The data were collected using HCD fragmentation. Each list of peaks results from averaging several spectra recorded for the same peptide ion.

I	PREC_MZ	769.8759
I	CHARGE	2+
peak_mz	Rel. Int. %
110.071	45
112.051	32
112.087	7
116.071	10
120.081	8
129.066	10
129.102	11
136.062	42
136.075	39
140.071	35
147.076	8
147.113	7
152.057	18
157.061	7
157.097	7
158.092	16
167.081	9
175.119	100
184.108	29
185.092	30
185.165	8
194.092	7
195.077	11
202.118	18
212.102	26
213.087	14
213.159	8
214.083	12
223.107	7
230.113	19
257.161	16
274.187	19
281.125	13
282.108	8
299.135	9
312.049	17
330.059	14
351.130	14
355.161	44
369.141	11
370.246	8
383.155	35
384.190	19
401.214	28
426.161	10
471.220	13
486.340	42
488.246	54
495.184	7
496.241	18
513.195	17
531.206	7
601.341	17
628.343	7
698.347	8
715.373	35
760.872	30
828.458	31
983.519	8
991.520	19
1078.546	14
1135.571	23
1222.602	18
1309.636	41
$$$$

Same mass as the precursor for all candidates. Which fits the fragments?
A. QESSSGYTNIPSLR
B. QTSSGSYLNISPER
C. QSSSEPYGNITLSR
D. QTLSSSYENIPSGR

The answer is QTSSGSYLNISPER, option B.

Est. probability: 99%
Matched peaks:
| m/z | ion |
|---|---|
| 175.119 | y1 |
| 488.246 | y4 |
| 1309.636 | y12 |
| 136.075 | immonium Y |
| 715.373 | y6 |
| 828.458 | y7 |
| 185.092 | SP internal |
| 760.872 | precursor-H2O²⁺ |
| 401.214 | y3 |
| 212.102 | b2-H2O |
| 1135.571 | y10 |
| 230.113 | b2 |
| 991.520 | y8 |
| 384.190 | y3-NH3 |
| 202.118 | a2 |
| 1222.602 | y11 |
| 158.092 | y1-NH3 |
| 213.087 | b2-NH3 |
| 1078.546 | y9 |
| 471.220 | y4-NH3 |
| 299.135 | b3-H2O |
| 167.081 | SP-H2O internal |
| 698.347 | y6-NH3 |
| 531.206 | b6-NH3 |
| 157.097 | SP-CO internal |
| 112.087 | immonium R-NH3 |